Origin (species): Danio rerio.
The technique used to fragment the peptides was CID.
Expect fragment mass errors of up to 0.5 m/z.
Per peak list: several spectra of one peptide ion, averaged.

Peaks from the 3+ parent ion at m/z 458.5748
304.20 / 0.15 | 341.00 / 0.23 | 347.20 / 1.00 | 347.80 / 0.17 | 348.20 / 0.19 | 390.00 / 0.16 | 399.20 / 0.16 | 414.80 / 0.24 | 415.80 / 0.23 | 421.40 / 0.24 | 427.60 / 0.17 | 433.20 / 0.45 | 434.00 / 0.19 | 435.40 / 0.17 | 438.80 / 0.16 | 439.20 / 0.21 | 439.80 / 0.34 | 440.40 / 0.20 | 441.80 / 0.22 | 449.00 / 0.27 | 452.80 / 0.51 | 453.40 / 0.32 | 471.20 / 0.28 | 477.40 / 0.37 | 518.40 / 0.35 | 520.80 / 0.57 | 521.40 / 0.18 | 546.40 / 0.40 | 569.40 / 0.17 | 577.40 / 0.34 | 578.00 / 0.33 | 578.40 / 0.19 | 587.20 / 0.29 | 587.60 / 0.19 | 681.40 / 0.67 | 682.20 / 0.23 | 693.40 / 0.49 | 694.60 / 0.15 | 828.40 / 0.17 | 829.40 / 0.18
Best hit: GYISPYFINTAK (high, 99%)
PTMs: none; Theoretical neutral mass: 1372.7027 Da; Intensity explained: 54%
Annotation: 347.20: y6++; 414.80: b7++; 421.40: b4; 433.20: y4; 452.80: p-H2O+++; 471.20: b8++; 477.40: y8++; 518.40: b5; 520.80: y9++; 546.40: y5; 577.40: y10++; 681.40: b6; 693.40: y6; 694.60: y6 M+1; 828.40: b7